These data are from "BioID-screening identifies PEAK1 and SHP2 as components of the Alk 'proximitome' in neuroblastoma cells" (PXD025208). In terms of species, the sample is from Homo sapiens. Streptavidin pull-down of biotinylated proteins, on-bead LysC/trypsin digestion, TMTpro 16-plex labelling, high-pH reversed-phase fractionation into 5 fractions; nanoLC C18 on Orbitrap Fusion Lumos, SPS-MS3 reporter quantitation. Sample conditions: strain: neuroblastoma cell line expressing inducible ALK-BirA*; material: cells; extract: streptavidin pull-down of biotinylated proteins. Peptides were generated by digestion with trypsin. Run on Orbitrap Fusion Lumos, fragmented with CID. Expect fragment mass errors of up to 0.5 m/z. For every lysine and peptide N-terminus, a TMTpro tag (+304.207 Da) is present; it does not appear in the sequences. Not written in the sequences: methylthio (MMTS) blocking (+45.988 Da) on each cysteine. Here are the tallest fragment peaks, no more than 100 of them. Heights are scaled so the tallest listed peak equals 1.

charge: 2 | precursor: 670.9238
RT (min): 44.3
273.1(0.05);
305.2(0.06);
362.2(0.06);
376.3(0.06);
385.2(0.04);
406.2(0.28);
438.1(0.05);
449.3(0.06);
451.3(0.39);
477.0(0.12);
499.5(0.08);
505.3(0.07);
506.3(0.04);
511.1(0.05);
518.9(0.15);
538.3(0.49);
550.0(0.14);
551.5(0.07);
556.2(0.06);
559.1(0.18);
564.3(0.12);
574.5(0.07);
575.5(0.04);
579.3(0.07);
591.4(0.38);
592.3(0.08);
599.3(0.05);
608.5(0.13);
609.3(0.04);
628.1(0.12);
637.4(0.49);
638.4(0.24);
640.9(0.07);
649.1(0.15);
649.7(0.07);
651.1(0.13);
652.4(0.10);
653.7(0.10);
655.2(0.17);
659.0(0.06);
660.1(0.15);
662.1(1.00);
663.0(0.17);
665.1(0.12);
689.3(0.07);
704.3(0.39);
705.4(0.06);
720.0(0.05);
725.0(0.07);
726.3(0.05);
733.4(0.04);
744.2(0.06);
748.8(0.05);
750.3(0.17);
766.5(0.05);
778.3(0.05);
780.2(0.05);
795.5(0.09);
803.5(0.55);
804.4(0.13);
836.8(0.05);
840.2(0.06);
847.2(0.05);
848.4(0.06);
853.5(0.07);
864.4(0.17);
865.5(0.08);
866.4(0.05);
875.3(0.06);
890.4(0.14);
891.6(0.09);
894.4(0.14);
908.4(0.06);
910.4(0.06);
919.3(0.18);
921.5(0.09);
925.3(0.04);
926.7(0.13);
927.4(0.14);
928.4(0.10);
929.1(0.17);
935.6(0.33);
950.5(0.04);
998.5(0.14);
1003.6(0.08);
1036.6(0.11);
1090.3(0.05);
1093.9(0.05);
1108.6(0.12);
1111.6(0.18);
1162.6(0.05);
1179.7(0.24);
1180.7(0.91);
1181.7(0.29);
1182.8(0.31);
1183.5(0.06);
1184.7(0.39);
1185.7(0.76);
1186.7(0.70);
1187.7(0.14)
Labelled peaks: 451.3 [y1], 538.3 [y2], 637.4 [y3], 750.3 [y4], 864.4 [y5], 935.6 [y6], 406.2 [b1], 591.4 [b3], 704.3 [b4], 803.5 [b5], 890.4 [b6], 733.4 [y4-NH3], 449.3 [a2], 662.1 [prec-H2O^2], 592.3 [b3 13C], 638.4 [y3 13C], 705.4 [b4 13C], 804.4 [b5 13C], 865.5 [y5 13C]
First choice: TANIVSK
ID confidence: confident, 99%
Theoretical neutral mass: 1339.8320 Da | Precursor error: +0.7 ppm | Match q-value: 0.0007 | Protein: Very large A-kinase anchor protein (CRYBG3, Q68DQ2) | Protein positions: 809-815